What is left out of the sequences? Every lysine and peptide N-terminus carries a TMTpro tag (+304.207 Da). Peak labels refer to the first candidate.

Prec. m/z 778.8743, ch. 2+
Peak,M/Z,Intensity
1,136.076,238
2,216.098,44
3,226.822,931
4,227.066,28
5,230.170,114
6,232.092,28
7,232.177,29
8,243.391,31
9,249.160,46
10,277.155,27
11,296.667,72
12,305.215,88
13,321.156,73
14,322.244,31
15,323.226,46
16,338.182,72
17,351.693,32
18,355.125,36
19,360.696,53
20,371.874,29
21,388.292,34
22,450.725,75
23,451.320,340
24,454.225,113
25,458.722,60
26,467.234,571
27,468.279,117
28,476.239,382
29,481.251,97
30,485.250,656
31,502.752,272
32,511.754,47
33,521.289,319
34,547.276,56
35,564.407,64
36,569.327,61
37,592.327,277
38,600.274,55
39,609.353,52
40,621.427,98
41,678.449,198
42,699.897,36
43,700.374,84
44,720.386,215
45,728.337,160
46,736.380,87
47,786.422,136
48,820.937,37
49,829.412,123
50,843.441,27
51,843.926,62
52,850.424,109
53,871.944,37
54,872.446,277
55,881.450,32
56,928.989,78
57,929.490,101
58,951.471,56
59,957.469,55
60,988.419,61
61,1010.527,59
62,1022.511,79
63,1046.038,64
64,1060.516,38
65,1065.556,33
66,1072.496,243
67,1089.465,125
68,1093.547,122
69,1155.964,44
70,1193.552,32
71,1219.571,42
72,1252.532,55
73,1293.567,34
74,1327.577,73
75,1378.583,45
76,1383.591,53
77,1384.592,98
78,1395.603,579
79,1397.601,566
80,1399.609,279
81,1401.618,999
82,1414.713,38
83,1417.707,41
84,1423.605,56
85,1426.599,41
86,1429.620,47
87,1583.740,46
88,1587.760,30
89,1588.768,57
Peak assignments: 338.18 (y_2 +YR), 485.25 (y_3 +F), 600.27 (y_4 +D), 728.34 (y_5 +Q), 988.42 (y_7 +ME), 1089.47 (y_8 +T), 468.28 (b_1 +Y), 569.33 (b_2 +T), 700.37 (b_3 +M), 829.41 (b_4 +E), 957.47 (b_5 +Q), 1072.50 (b_6 +D), 1219.57 (b_7 +F), 321.16 (y_2-NH3), 136.08 (imm Y), 305.22 (whole tag)
Sequences that fit: {"YTMEQDFYR": "almost certain, 99%"}
Explained intensity: 19% | Neutral mass: 1555.734 Da

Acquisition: Enzyme used for proteolysis: trypsin. Recorded on Orbitrap Fusion Lumos.